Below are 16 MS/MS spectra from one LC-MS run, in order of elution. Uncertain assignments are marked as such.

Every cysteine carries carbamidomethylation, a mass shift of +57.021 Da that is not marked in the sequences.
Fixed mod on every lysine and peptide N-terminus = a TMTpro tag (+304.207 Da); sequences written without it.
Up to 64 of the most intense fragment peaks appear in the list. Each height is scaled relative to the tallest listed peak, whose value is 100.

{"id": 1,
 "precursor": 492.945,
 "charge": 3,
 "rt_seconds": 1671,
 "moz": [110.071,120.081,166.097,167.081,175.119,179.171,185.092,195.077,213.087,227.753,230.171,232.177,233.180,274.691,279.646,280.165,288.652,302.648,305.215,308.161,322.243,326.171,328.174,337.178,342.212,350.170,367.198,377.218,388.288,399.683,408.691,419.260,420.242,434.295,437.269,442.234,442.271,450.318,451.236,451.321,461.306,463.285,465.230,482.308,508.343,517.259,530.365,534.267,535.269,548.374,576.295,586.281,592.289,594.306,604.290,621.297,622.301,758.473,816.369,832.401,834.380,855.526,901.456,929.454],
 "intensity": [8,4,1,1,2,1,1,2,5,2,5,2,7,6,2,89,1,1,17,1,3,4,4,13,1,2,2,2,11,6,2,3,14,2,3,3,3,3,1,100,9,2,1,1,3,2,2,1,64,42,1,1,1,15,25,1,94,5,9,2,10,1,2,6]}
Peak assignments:
- int(PD[Dehydrated]-CO), 167.081
- int(SP), 185.092
- int(PD[Dehydrated]), 195.077
- y2^2, 274.691
- cleaved tag, 305.215
- int(PD[Dehydrated]L), 308.161
- y5-H2O^2, 419.260
- b1, 420.242
- y1-NH3, 434.295
- y1, 451.321
- b2-H2O, 517.259
- y2-H2O, 530.365
- b2, 535.269
- y2, 548.374
- a3, 594.306
- b3-H2O, 604.290
- b3, 622.301
- y4, 758.473
- b5, 816.369
- y5, 855.526
- a6, 901.456
- b6, 929.454
Ranked matches:
1. DDSPD[Dehydrated]LPK: 0.45
2. DDS[Dehydrated]PDLPK: 0.40
Too few site-determining ions to place the modification firmly.
Neutral mass: 1475.813 Da

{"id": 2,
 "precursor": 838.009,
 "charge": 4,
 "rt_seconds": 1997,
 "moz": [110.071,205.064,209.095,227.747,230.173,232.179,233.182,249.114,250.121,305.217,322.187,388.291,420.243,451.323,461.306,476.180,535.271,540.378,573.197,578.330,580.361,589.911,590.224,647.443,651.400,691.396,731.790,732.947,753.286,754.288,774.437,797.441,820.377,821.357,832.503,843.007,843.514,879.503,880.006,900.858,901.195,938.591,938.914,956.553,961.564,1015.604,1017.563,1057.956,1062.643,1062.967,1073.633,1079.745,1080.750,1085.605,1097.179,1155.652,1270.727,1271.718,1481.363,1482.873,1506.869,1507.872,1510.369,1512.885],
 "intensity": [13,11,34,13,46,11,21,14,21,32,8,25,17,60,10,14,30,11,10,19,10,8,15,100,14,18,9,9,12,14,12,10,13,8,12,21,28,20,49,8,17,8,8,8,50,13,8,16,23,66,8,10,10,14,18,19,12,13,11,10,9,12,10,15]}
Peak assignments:
- cleaved tag, 305.217
- b1, 420.243
- y1, 451.323
- b2, 535.271
- y4^2, 540.378
- b5^2, 578.330
- y5^2, 589.911
- y3, 647.443
- b7^2, 843.007
- b7^2 M+1, 843.514
- b13^3, 900.858
- b13^3 M+1, 901.195
- y4, 1079.745
- y4 M+1, 1080.750
- b5, 1155.652
Ranked matches:
1. DDSTKPKPEEEVKPVK selected as M+2: 0.99
Intensity explained: 32% | Neutral mass: 3348.007 Da (M+2 peak)

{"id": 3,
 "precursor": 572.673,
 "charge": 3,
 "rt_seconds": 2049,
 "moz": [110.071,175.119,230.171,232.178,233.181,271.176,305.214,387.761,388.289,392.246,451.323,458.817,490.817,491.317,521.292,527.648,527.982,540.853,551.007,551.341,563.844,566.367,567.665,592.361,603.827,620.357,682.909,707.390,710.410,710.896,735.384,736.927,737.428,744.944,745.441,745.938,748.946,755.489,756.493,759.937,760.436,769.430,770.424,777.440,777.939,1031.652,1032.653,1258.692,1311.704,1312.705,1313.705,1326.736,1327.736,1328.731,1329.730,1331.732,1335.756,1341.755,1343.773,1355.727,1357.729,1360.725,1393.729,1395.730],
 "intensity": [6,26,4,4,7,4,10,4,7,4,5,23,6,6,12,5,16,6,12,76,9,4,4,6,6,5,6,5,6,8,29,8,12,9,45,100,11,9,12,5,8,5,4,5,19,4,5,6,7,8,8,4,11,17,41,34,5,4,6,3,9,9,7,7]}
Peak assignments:
- y1, 175.119
- y2-NH3, 271.176
- cleaved tag, 305.214
- b1, 392.246
- y5-CH4SO^2, 458.817
- y5^2, 490.817
- y5^2 M+1, 491.317
- b2, 521.292
- p-CH4SO^3, 551.007
- p-CH4SO^3 M+1, 551.341
- a3, 592.361
- b3, 620.357
- a4, 707.390
- b4, 735.384
- y6-CH4SO, 1031.652
- y6-CH4SO M+1, 1032.653
Ranked matches:
1. SEVDM[Oxidation]LKIR selected as M+1: 0.60
Neutral mass: 1714.997 Da (M+1 peak)

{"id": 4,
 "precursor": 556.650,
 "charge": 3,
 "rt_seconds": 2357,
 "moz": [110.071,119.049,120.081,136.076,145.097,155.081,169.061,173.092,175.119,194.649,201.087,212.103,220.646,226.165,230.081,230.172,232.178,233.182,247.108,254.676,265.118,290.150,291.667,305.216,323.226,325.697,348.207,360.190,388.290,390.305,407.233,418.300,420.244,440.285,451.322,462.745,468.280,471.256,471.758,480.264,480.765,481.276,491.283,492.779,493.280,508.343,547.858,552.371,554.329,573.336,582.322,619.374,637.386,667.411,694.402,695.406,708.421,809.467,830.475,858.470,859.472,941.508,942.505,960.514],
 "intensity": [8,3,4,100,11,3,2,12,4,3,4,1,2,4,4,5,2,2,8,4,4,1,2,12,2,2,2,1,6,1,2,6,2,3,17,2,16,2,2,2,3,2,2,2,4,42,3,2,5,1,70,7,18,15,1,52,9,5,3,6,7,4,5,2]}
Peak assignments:
- immonium Y, 136.076
- int(TA-CO), 145.097
- int(TA-H2O), 155.081
- int(TA), 173.092
- int(AE), 201.087
- y1^2, 226.165
- int(YT-H2O), 247.108
- y2^2, 254.676
- int(YT), 265.118
- cleaved tag, 305.216
- a1, 440.285
- y1, 451.322
- b1, 468.280
- y2, 508.343
- a2, 554.329
- b2, 582.322
- y3-H2O, 619.374
- y3, 637.386
- a3, 667.411
- b3, 695.406
- y4, 708.421
- y5, 809.467
- a4, 830.475
- b4, 858.470
- b4 M+1, 859.472
- b5-H2O, 941.508
- b5-H2O M+1, 942.505
Ranked matches:
1. YNLYTAEGK selected as M+1: 0.99
Intensity explained: 81% | Neutral mass: 1666.928 Da (M+1 peak)

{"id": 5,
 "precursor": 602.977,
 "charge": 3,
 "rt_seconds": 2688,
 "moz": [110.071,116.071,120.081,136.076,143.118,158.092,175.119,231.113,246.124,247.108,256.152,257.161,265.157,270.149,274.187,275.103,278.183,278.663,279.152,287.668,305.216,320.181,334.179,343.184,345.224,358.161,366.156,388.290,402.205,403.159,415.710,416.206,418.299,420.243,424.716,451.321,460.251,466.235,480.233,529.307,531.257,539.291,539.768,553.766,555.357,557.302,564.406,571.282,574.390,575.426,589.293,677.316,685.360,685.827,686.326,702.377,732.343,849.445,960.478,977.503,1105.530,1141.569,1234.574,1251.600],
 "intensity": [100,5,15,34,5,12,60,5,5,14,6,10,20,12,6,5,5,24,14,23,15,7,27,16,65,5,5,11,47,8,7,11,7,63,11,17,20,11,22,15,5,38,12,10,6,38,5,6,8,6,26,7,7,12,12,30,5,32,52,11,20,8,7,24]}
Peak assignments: none made
Ranked matches: unidentified
Neutral mass: 1805.909 Da

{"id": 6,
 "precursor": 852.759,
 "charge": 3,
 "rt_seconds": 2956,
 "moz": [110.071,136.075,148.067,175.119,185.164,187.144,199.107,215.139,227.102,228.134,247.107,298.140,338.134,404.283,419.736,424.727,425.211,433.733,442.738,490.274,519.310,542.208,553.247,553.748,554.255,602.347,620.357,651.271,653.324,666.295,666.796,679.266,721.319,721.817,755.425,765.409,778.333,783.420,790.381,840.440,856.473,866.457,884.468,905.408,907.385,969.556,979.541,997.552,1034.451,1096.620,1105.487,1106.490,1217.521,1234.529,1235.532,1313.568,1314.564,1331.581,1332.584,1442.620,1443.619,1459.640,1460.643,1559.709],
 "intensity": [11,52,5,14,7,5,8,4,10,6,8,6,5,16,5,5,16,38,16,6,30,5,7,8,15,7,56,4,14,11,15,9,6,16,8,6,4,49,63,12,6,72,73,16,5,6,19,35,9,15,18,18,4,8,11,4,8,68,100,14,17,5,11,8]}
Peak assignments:
- immonium H, 110.071
- immonium Y, 136.075
- y1, 175.119
- int(TL-CO), 187.144
- int(PE-CO), 199.107
- int(TL), 215.139
- int(PE), 227.102
- int(VQ), 228.134
- int(PEA), 298.140
- b1, 404.283
- y3, 425.211
- b2, 519.310
- int(PEAED), 542.208
- y9^2, 553.247
- y9^2 M+1, 553.748
- y4, 554.255
- b3-H2O, 602.347
- b3, 620.357
- y5, 653.324
- y11^2, 666.295
- y11^2 M+1, 666.796
- int(PEAEDH), 679.266
- y12-H2O^2, 721.319
- y12-NH3^2, 721.817
- a4, 755.425
- b4-H2O, 765.409
- b4, 783.420
- y6, 790.381
- a5, 856.473
- b5-H2O, 866.457
- b5, 884.468
- y7, 905.408
- a6, 969.556
- b6-H2O, 979.541
- b6, 997.552
- y8, 1034.451
- b7, 1096.620
- y9, 1105.487
- y9 M+1, 1106.490
- y10, 1234.529
- y10 M+1, 1235.532
- y11-H2O, 1313.568
- y11-NH3, 1314.564
- y11, 1331.581
- y11 M+1, 1332.584
- y12-NH3, 1442.620
- y12-NH3 M+1, 1443.619
- y12, 1459.640
- y12 M+1, 1460.643
Ranked matches:
1. VDTYTLVQPEAEDHVESYR selected as M+1: 0.99
Intensity explained: 88% | Neutral mass: 2555.255 Da (M+1 peak)

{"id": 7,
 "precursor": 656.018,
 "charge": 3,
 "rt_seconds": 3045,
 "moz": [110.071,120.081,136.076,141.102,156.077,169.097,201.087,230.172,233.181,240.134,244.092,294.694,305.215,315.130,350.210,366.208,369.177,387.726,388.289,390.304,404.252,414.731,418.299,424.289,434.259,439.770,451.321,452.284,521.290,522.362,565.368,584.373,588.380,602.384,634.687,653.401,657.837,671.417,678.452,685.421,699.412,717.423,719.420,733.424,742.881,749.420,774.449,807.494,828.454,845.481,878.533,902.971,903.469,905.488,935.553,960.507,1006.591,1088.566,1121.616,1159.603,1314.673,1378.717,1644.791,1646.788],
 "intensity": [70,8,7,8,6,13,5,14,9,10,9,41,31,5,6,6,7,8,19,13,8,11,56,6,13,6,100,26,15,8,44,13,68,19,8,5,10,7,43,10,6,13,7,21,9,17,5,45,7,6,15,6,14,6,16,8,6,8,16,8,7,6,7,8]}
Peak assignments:
- immonium H, 110.071
- int(PAA), 240.134
- y2^2, 294.694
- cleaved tag, 305.215
- int(PAAE), 369.177
- a1, 390.304
- b1, 418.299
- y1, 451.321
- b3-H2O, 584.373
- y2, 588.380
- b3, 602.384
- b4-CH4SO, 685.421
- y3, 719.420
- b4, 749.420
- b5-H2O, 828.454
Ranked matches:
1. LPSM[Oxidation]PAAEEMHK selected as M+1: 0.95
Intensity explained: 45% | Neutral mass: 1965.032 Da (M+1 peak)

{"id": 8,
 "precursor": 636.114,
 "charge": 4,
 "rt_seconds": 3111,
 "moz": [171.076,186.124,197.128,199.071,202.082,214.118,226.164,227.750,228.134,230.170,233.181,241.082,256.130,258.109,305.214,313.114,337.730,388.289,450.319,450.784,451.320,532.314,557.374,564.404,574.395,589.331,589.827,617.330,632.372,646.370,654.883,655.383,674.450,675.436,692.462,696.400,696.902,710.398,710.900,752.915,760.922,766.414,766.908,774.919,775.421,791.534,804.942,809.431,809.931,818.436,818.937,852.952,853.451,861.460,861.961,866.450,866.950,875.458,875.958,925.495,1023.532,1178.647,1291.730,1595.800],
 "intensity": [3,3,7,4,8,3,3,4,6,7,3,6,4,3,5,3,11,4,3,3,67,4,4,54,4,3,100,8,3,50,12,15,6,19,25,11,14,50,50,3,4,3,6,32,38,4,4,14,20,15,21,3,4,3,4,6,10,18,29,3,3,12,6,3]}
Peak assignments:
- int(NV-CO), 186.124
- int(SN), 202.082
- int(NV), 214.118
- y1^2, 226.164
- int(VQ), 228.134
- int(QE), 258.109
- cleaved tag, 305.214
- b5^2, 450.784
- y1, 451.320
- b6^2, 532.314
- b2-NH3, 557.374
- y2, 564.404
- b2, 574.395
- b7^2, 589.827
- b8^2, 646.370
- y3-H2O, 674.450
- y3-NH3, 675.436
- y3, 692.462
- b9^2, 710.398
- b9^2 M+1, 710.900
- b10-NH3^2, 766.414
- b10^2, 774.919
- b10^2 M+1, 775.421
- y4, 791.534
- b11-H2O^2, 809.431
- b11-NH3^2, 809.931
- b11^2, 818.436
- b11^2 M+1, 818.937
- b12-H2O^2, 866.450
- b12-NH3^2, 866.950
- b12^2, 875.458
- b12^2 M+1, 875.958
- b7, 1178.647
- b8, 1291.730
Ranked matches:
1. LRPQTYDLQESNVQLK selected as M+1: 0.95
Intensity explained: 81% | Neutral mass: 2540.427 Da (M+1 peak)

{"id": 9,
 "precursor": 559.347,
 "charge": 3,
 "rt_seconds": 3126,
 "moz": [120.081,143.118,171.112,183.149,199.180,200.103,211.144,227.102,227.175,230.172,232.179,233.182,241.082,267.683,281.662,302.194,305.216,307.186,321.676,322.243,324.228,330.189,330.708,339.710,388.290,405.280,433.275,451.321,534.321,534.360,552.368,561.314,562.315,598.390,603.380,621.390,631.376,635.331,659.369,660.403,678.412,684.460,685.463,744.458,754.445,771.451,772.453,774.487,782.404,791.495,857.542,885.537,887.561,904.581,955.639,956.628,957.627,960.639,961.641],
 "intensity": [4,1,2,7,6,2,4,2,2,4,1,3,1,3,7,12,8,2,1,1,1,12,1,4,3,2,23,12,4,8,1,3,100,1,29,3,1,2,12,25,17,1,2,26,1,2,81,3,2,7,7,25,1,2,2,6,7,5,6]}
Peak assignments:
- int(IG-CO), 143.118
- int(IG), 171.112
- int(PL-CO), 183.149
- int(LL-CO), 199.180
- int(PL), 211.144
- int(EP), 227.102
- int(LL), 227.175
- y2^2, 267.683
- y3-H2O^2, 302.194
- cleaved tag, 305.216
- int(PLL), 324.228
- y4-H2O^2, 330.708
- y4^2, 339.710
- a1, 405.280
- b1, 433.275
- y1, 451.321
- a2, 534.321
- y2, 534.360
- b2, 562.315
- y3-H2O, 603.380
- y3, 621.390
- a3, 631.376
- b3, 659.369
- y4-H2O, 660.403
- y4, 678.412
- a4, 744.458
- b4-H2O, 754.445
- b4, 772.453
- y5, 791.495
- a5, 857.542
- b5, 885.537
- y6-NH3, 887.561
- y6, 904.581
Ranked matches:
1. QEPLLIGST[Dehydrated]K: 0.65
2. QEPLLIGS[Dehydrated]TK: 0.25
Too few site-determining ions to place the modification firmly.
Neutral mass: 1675.019 Da

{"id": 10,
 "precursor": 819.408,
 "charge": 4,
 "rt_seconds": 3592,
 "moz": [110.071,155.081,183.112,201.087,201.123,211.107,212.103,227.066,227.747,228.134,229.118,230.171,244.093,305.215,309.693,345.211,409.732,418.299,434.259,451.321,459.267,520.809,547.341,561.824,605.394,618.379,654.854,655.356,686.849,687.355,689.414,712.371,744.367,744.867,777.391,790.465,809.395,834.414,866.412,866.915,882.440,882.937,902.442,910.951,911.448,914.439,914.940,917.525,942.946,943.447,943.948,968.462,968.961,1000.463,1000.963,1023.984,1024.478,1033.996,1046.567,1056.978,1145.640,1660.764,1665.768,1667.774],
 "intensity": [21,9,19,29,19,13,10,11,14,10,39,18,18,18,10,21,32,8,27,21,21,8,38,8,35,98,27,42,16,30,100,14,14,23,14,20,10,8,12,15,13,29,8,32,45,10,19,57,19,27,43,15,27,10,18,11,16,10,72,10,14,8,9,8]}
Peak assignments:
- cleaved tag, 305.215
- b1, 434.259
- y1, 451.321
- b2, 547.341
- y3, 605.394
- b3, 618.379
- y9-CH4SO^2, 654.854
- y9-CH4SO^2 M+1, 655.356
- y9^2, 686.849
- y9^2 M+1, 687.355
- b4, 689.414
- y10-CH4SO^2, 712.371
- y10^2, 744.367
- y10^2 M+1, 744.867
- y13-CH4SO^2, 882.440
- y13-CH4SO^2 M+1, 882.937
- y14-CH4SO^2, 910.951
- y14-CH4SO^2 M+1, 911.448
- y13^2, 914.439
- y13^2 M+1, 914.940
- b6, 917.525
- y14^2, 942.946
- y14^2 M+1, 943.447
- y14^2 M+2, 943.948
- y15-CH4SO^2, 968.462
- y15-CH4SO^2 M+1, 968.961
- y15^2, 1000.463
- y15^2 M+1, 1000.963
- b7, 1046.567
- b8, 1145.640
Ranked matches:
1. ELAAEVEVQDGPNEDGEMFM[Oxidation]RPGK selected as M+2: 0.55
2. ELAAEVEVQDGPNEDGEM[Oxidation]FMRPGK selected as M+2: 0.45
Too few site-determining ions to place the modification firmly.
Neutral mass: 3273.603 Da (M+2 peak)

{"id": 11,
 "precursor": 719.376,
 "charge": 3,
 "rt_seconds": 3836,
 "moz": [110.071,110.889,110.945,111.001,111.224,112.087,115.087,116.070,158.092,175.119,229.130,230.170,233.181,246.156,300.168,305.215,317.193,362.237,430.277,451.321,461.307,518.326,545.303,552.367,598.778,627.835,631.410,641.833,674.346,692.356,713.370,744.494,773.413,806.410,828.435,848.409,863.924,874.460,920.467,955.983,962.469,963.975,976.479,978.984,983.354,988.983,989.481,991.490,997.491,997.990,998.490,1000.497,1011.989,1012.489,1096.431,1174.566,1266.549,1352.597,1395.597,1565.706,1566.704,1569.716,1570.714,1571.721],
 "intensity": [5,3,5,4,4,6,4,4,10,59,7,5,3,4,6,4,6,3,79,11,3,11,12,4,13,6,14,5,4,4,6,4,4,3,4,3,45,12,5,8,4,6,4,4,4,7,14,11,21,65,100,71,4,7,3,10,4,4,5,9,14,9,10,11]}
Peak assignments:
- immonium R-NH3, 112.087
- y1-NH3, 158.092
- y1, 175.119
- y2-NH3, 229.130
- y2, 246.156
- y3-NH3, 300.168
- cleaved tag, 305.215
- y3, 317.193
- b1, 362.237
- y4, 430.277
- b2, 461.307
- b3, 518.326
- y5, 545.303
- y11^2, 598.778
- b4, 631.410
- y6, 674.346
- p-H2O^3, 713.370
- b5, 744.494
- y7, 773.413
- y16^2, 848.409
- y8, 874.460
- y13-NH3, 1395.597
Ranked matches:
1. GVGIISEGNETVEDIAAR with a sodium ion in place of a proton (+21.982 Da); the site is not settled: 0.90
Neutral mass: 2155.106 Da

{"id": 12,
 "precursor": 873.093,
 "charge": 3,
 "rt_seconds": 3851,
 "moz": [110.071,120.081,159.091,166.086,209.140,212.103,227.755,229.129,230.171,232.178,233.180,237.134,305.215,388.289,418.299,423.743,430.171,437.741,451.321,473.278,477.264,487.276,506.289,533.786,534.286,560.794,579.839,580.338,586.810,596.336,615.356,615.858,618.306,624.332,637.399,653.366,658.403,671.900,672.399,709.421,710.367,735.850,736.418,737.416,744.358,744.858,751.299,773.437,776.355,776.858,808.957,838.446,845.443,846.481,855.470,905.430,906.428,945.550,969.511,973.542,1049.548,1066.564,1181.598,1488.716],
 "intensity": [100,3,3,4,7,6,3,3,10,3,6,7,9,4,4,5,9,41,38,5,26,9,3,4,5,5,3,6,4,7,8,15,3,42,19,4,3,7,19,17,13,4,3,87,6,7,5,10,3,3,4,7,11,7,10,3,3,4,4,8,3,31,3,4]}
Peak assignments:
- immonium H, 110.071
- immonium F, 120.081
- immonium W, 159.091
- int(HV-CO), 209.140
- int(PN), 212.103
- int(HV), 237.134
- cleaved tag, 305.215
- int(PNW[Dioxidation]), 430.171
- b5^2, 437.741
- y1, 451.321
- b2, 477.264
- b6^2, 487.276
- y5^2, 533.786
- y5^2 M+1, 534.286
- b7^2, 560.794
- a3, 596.336
- b8^2, 618.306
- b3, 624.332
- y2, 637.399
- a4, 709.421
- b4, 737.416
- b11^2, 776.355
- b11^2 M+1, 776.858
- y3-NH3, 838.446
- y3, 855.470
- a6, 945.550
- y4, 969.511
- b6, 973.542
- y5-NH3, 1049.548
- y5, 1066.564
- y6, 1181.598
Ranked matches:
1. GDFIHVM[Oxidation]DNSDPNW[Dioxidation]WK: 0.90
Intensity explained: 72% | Neutral mass: 2616.257 Da

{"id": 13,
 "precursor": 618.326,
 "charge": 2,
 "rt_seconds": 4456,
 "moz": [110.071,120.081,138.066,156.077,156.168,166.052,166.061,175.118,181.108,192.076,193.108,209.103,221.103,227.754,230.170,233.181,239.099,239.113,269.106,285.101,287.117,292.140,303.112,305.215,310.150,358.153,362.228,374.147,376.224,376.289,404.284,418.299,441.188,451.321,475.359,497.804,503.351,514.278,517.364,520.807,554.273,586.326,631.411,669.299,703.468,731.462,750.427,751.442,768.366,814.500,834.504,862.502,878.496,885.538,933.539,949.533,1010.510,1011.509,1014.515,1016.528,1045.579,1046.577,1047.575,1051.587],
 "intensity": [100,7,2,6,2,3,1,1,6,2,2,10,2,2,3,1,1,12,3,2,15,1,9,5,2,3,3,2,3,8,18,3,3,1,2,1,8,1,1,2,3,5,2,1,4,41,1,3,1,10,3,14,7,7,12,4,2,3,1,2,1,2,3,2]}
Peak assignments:
- immonium H, 110.071
- y1, 166.052
- int(AH-CO), 181.108
- int(AH), 209.103
- y2-CH4SO, 239.113
- y2-H2O, 285.101
- y2, 303.112
- cleaved tag, 305.215
- y3-CH4SO, 310.150
- y3, 374.147
- a1, 376.289
- b1, 404.284
- y4-CH4SO, 441.188
- a2, 475.359
- b2, 503.351
- y5-CH4SO, 554.273
- p-CH4SO^2, 586.326
- y6-CH4SO, 669.299
- a4, 703.468
- b4, 731.462
- y7-CH4SO, 768.366
- a5, 834.504
- b5, 862.502
- b6, 933.539
Ranked matches:
1. VVDLMAHM[Oxidation]: 0.60
2. VVDLM[Oxidation]AHM: 0.35
Too few site-determining ions to place the modification firmly.
Neutral mass: 1234.637 Da

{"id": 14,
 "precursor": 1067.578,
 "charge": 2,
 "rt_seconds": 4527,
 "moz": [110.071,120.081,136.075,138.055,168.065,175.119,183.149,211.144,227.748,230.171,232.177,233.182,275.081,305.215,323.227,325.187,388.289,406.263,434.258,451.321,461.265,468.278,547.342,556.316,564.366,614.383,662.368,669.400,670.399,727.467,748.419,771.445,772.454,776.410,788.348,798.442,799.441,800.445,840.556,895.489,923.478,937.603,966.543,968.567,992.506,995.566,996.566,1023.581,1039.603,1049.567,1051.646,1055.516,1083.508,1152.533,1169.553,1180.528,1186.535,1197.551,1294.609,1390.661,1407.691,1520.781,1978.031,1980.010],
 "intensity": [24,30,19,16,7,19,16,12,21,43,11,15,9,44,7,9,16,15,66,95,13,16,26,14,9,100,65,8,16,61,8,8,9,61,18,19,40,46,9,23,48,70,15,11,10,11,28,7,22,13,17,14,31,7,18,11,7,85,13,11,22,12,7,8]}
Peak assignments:
- immonium F, 120.081
- immonium Y, 136.075
- int(PI-CO), 183.149
- int(PI), 211.144
- int(CN), 275.081
- cleaved tag, 305.215
- int(NPI), 325.187
- a1, 406.263
- b1, 434.258
- y1, 451.321
- b2, 547.342
- y2, 614.383
- b3, 662.368
- y3, 727.467
- a4, 748.419
- b4, 776.410
- y4, 840.556
- a5, 895.489
- b5, 923.478
- y5, 937.603
- y6, 1051.646
- a6, 1055.516
- b6, 1083.508
- a7, 1169.553
- b7-NH3, 1180.528
- b7, 1197.551
- b8, 1294.609
- b9-NH3, 1390.661
- b9, 1407.691
- b10, 1520.781
Ranked matches:
1. ELDNFCNPIIYK: 0.99
Intensity explained: 65% | Neutral mass: 2133.141 Da

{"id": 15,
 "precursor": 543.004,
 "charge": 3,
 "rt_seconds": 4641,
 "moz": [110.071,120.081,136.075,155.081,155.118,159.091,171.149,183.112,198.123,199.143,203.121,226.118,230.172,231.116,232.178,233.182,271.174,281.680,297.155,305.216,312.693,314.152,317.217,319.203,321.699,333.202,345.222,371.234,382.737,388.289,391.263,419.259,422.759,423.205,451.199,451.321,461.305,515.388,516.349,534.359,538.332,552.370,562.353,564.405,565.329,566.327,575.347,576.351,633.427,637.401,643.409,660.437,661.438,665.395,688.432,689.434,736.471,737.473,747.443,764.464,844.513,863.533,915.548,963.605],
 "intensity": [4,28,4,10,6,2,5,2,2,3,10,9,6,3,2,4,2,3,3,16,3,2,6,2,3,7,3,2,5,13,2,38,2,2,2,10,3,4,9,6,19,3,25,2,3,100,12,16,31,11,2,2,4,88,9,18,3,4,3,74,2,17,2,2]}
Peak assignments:
- immonium F, 120.081
- int(VT[Dehydrated]-CO), 155.118
- int(VV-CO), 171.149
- int(VT[Dehydrated]), 183.112
- int(VV), 199.143
- int(VM-CO), 203.121
- int(VM), 231.116
- cleaved tag, 305.216
- int(MVT[Dehydrated]), 314.152
- y3^2, 317.217
- y4^2, 382.737
- a1, 391.263
- b1, 419.259
- y1, 451.321
- y2-H2O, 516.349
- y2, 534.359
- a2, 538.332
- b2, 566.327
- y3, 633.427
- a3, 637.401
- b3, 665.395
- a4, 736.471
- b4-NH3, 747.443
- b4, 764.464
- b5, 863.533
Ranked matches:
1. NFVVVMVT[Dehydrated]K: 0.90
Intensity explained: 71% | Neutral mass: 1625.990 Da

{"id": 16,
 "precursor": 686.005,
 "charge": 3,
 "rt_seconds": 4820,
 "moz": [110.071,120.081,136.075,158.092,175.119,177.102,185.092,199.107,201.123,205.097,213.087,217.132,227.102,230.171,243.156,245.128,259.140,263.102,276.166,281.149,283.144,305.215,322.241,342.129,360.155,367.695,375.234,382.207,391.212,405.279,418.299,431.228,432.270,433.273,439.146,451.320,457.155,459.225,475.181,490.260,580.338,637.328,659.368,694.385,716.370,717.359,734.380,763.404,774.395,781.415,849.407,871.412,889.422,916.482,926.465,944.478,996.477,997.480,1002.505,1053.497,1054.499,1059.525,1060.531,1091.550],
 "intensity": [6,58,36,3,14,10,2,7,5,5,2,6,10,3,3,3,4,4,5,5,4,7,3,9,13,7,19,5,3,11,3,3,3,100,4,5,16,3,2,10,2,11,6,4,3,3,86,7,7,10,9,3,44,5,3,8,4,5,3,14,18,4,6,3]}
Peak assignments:
- immonium F, 120.081
- y1-NH3, 158.092
- y1, 175.119
- int(GF-CO), 177.102
- int(DP-CO), 185.092
- int(PE-CO), 199.107
- int(VT), 201.123
- int(GF), 205.097
- int(DP), 213.087
- int(PF-CO), 217.132
- int(PE), 227.102
- int(PF), 245.128
- y2-NH3, 259.140
- int(FD), 263.102
- y2, 276.166
- cleaved tag, 305.215
- int(PED), 342.129
- int(FDP), 360.155
- y6^2, 367.695
- y3, 375.234
- a1, 405.279
- b1, 433.273
- int(PEDD), 457.155
- int(PFDV), 459.225
- int(DPFD), 475.181
- y4, 490.260
- y5, 637.328
- b3, 659.368
- y6-H2O, 716.370
- y6-NH3, 717.359
- y6, 734.380
- b4, 774.395
- y7, 849.407
- b5-H2O, 871.412
- b5, 889.422
- y8, 996.477
- y8 M+1, 997.480
- b6, 1002.505
- y9, 1053.497
- y9 M+1, 1054.499
- b7, 1059.525
- b7 M+1, 1060.531
Ranked matches:
1. QPEDDLGFDPFDVTR selected as M+1: 0.99
Intensity explained: 81% | Neutral mass: 2054.993 Da (M+1 peak)

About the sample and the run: The sample under study is from Homo sapiens. The sample: material: cells. The proteins underwent trypsin digestion. Fragmentation mode: HCD.